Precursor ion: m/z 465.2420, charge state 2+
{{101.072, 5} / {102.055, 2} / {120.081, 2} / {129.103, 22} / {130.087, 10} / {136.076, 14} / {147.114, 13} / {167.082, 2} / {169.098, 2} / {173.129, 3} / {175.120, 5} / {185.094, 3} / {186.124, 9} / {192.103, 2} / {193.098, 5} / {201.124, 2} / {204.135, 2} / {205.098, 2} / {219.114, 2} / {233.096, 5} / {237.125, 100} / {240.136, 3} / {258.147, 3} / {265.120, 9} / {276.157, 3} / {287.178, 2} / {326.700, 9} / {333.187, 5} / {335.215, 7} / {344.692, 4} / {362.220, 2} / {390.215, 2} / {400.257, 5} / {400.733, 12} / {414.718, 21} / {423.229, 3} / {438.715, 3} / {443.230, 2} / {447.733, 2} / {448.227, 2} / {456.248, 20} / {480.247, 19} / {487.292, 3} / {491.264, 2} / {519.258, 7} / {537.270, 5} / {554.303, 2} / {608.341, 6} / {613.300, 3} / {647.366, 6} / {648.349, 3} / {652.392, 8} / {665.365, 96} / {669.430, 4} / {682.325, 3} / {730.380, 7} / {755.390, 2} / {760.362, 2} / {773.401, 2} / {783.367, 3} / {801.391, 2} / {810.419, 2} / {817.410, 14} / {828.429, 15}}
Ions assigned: immonium E 102.055, immonium F 120.081, y1-H2O+ 129.103, y1-NH3+ 130.087, immonium Y 136.076, y1+ 147.114, internal-GK 186.124, internal-GF 205.098, a2+ 237.125, y2-H2O+ 258.147, b2+ 265.120, y2+ 276.157, y6++ 333.187, internal-GKGF 390.215, y7++ 414.718, y3+ 423.229, y4+ 480.247, y5+ 608.341, y6+ 665.365, b7+ 783.367, y7-H2O+ 810.419, y7+ 828.429
Proposed peptide: TYGKGFEK
Certainty: 99%
Elemental formula: C43H64N10O13
Error: +4.3 ppm
Share of listed intensity explained: 66%
Cleavages seen: 7 of 7
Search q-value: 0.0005
Observed mass: 928.469 Da
Residues whose order the peaks leave open: none

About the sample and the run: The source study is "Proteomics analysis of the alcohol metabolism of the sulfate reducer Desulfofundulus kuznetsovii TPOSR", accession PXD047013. In terms of species, the sample is from Desulfofundulus sp. TPOSR. The study asks which enzymes a newly isolated thermophilic sulfate reducer uses to oxidise methanol, since its methyl transferase operon is incomplete. Cells were grown with sulfate and methanol, ethanol or lactate as electron donor, in medium with or without cobalt and vitamin B12, and whole-cell proteomes were compared by label-free quantification. The sample: strain: TPOSR (DSM 110707); genome: GCF_011393055.1; material: cells; time: mid-exponential phase. Digested with trypsin. Run on Orbitrap Exploris 480, fragmented with HCD.